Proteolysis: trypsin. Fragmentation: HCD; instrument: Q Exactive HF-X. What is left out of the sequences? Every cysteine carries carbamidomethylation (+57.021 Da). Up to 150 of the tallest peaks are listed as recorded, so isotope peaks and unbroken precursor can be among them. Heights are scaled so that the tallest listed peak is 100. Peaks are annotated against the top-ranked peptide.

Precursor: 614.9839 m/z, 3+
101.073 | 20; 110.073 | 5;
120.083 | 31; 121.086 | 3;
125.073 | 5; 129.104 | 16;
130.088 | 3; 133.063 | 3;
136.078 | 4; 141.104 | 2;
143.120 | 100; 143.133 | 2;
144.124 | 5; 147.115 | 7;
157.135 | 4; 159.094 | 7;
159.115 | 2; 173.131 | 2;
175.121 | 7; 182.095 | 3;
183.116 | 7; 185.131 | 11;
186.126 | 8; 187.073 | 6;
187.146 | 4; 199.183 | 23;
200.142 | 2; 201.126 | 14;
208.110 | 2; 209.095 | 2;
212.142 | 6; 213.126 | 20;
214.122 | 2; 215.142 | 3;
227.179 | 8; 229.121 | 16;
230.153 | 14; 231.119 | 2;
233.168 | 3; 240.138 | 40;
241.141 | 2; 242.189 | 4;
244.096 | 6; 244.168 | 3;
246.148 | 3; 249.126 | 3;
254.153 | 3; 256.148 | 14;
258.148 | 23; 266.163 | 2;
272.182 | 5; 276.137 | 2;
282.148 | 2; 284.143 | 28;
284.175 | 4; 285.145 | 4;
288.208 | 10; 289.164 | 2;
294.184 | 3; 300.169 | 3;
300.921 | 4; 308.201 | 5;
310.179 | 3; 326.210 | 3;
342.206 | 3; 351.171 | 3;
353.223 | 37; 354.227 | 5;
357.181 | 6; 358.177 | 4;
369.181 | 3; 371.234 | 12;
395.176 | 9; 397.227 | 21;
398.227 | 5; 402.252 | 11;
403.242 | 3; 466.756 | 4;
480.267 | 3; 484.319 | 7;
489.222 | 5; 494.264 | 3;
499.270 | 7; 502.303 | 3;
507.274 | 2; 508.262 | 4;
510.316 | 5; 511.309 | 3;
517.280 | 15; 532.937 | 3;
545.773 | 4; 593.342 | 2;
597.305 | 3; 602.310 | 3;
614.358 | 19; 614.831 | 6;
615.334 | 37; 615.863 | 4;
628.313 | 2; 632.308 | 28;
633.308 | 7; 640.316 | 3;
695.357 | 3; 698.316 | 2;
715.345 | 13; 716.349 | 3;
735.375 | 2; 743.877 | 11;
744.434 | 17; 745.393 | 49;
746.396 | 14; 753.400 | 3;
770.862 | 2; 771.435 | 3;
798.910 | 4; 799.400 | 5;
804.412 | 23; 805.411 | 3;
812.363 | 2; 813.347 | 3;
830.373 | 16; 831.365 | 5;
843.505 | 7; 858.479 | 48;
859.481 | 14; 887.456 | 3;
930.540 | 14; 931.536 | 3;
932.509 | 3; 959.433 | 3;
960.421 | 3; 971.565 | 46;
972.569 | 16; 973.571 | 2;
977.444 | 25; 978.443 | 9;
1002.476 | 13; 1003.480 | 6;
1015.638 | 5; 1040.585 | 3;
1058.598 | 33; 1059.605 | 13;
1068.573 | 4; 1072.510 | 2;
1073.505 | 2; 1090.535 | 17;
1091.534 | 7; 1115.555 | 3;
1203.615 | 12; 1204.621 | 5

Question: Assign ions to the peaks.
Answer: imm. F at 120.083; y8 at 977.444; internal-PWL at 397.227; imm. Q at 101.073; y9 at 1090.535; y7 at 830.373; y1-H2O at 129.104; b2 at 229.121; a2 at 201.126; y6 at 715.345; y10 at 1203.615; y12 2+ at 743.877; y8 M+1 at 978.443; y9 M+1 at 1091.534; y1 at 147.115; imm. W at 159.094; y4 at 499.270; b3 at 357.181; y10 M+1 at 1204.621; internal-PWLL at 510.316; y13-NH3 2+ at 799.400; y8 2+ at 489.222; internal-PWL M+1 at 398.227; imm. H at 110.073; y6 2+ at 358.177; y9 2+ at 545.773; y13-H2O 2+ at 798.910; y2 at 284.175; y1-NH3 at 130.088; b5 at 640.316; y11 2+ at 695.357; y8-NH3 at 960.421; b6 at 753.400; y8-H2O at 959.433; imm. F M+1 at 121.086; y6 M+1 at 716.349; y7-NH3 at 813.347; y10 2+ at 602.310; y7-H2O at 812.363; y2-H2O at 266.163; y5 at 628.313; y9-NH3 at 1073.505; y6-NH3 at 698.316; y9-H2O at 1072.510

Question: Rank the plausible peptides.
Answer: LDQPWLLFDSETNHK
Reliability: firm
Likely interfering peptide: IIDYMVAEFK, 2+, precursor 614.83. Ions: b2 at 227.179; y2 at 294.184; b3 at 342.206; y4 at 494.264; y8 at 1002.476; y9 at 1115.555